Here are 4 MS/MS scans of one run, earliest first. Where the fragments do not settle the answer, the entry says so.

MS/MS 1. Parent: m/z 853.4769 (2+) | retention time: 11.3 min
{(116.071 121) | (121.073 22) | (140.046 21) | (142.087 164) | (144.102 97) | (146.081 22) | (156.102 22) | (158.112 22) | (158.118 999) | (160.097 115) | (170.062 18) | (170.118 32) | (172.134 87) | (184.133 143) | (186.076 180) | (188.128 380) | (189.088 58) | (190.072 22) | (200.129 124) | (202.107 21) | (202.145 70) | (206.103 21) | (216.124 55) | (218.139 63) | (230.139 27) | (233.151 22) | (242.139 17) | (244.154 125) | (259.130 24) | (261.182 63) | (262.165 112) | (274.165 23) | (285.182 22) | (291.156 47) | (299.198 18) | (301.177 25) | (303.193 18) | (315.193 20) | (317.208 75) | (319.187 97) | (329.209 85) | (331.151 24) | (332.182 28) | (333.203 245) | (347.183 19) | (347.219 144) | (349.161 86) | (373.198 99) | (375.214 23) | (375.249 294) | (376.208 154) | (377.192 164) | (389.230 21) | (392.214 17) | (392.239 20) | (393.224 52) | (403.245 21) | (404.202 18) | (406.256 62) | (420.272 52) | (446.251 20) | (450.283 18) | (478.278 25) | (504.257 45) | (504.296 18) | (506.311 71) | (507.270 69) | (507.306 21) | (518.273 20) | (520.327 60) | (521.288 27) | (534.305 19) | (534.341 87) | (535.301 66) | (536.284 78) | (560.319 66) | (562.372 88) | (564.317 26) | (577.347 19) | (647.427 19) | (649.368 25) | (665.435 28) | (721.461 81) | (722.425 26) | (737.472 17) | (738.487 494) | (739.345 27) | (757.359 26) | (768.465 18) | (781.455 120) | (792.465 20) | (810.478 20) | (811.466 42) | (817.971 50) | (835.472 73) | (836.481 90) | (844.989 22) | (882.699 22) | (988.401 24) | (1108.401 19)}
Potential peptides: unassigned
Measured neutral mass: 1704.939 Da

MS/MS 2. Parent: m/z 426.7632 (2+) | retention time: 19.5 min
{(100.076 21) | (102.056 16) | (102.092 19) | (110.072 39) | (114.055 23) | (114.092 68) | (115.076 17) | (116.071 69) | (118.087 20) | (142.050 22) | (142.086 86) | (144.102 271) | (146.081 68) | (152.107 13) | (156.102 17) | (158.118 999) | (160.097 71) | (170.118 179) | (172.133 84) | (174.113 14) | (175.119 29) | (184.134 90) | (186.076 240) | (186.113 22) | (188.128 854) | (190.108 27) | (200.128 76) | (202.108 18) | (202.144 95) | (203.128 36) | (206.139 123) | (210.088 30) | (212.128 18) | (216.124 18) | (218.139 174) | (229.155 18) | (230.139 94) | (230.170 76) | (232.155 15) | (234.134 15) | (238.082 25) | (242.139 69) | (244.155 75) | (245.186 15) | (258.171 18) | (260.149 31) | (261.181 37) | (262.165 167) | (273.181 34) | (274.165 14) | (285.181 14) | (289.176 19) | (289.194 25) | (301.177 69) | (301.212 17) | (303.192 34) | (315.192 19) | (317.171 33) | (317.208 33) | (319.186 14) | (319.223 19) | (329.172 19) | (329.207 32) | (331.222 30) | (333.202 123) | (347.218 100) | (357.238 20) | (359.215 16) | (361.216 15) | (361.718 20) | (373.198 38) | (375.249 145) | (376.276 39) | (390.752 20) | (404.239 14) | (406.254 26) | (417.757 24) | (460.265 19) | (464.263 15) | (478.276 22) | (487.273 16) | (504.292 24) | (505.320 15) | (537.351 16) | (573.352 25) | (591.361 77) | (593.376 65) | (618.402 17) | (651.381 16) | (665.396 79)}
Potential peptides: none found
Measured neutral mass: 851.512 Da

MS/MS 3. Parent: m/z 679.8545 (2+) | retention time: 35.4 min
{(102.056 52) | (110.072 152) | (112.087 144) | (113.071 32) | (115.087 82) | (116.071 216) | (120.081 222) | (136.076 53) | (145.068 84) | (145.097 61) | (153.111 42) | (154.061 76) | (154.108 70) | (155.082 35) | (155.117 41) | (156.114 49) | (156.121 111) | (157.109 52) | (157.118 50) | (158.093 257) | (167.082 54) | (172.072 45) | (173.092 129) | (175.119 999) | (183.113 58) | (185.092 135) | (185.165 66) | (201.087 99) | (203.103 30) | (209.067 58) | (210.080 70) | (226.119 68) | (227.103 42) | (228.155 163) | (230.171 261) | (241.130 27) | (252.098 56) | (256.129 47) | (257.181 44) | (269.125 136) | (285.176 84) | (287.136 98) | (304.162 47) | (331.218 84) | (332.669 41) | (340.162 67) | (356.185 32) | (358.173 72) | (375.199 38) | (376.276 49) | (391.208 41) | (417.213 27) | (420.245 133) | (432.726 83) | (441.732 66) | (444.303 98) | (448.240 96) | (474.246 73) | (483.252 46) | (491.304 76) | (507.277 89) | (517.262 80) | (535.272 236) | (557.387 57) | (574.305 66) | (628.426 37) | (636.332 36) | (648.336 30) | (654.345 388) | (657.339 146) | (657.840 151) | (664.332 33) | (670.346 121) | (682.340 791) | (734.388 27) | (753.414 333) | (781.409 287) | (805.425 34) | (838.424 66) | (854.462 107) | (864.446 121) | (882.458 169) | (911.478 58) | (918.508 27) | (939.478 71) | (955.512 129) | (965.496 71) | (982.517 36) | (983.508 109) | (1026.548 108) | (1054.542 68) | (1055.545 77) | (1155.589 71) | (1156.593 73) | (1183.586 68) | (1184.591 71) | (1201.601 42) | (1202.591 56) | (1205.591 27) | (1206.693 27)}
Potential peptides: unidentified
Measured neutral mass: 1357.694 Da

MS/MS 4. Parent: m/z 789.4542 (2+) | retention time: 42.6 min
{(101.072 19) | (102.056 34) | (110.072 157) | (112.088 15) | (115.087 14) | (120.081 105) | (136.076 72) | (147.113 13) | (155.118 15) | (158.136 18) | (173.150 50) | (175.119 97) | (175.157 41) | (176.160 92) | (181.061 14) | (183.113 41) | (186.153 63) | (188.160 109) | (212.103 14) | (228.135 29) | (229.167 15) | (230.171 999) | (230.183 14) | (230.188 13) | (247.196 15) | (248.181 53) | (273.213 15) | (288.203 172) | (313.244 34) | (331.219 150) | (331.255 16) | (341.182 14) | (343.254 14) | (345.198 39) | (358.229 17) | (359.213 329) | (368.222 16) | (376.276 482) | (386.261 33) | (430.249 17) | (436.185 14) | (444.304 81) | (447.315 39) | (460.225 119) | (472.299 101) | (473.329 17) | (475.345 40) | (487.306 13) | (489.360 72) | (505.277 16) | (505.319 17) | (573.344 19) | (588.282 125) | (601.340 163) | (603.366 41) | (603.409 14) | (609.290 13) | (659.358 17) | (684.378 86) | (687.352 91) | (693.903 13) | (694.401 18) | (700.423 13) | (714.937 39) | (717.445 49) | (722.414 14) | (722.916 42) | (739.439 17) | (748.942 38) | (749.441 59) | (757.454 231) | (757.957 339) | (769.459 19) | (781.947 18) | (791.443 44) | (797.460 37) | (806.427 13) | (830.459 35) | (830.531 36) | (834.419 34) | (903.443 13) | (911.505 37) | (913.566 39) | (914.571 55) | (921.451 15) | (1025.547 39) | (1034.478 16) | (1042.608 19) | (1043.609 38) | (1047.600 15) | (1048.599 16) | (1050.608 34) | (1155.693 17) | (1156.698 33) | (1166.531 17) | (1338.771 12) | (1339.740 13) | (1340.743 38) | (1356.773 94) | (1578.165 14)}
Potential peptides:
  (tmt)-EIEM(ox)LNNLK(tmt), 0.95
Modified residues: a TMT 6/10/11-plex tag on the N-terminus, oxidation on M4 and a TMT 6/10/11-plex tag on K9
Monoisotopic mass: 1576.8900 Da
Measured neutral mass: 1576.894 Da
Annotation: {"Imm-E": 102.056, "intact tag": 230.171, "a1": 331.219, "b1": 359.213, "y1": 376.276, "a2": 444.304, "b2": 472.299, "y2": 489.360, "a3": 573.344, "b3": 601.340, "y3": 603.409, "b4-CH4SO": 684.378, "y4-NH3": 700.423, "y4": 717.445, "prec-CH4SO^2": 757.454, "prec-CH4SO^2 iso1": 757.957, "b5-CH4SO": 797.460, "y5": 830.531, "b6-CH4SO": 911.505, "y6-CH4SO": 913.566, "b7-CH4SO": 1025.547, "y7-CH4SO": 1042.608, "y8-CH4SO": 1155.693}

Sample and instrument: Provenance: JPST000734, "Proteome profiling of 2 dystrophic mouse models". Organism of origin: Mus musculus. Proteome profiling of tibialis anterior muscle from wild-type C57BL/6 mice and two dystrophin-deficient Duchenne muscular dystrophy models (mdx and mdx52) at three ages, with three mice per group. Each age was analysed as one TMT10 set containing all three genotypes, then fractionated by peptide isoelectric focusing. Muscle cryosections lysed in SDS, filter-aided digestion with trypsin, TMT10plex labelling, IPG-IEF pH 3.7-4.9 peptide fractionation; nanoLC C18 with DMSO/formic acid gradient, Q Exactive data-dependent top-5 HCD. The proteins were cleaved with trypsin. Instrument: Q Exactive; fragmentation: HCD.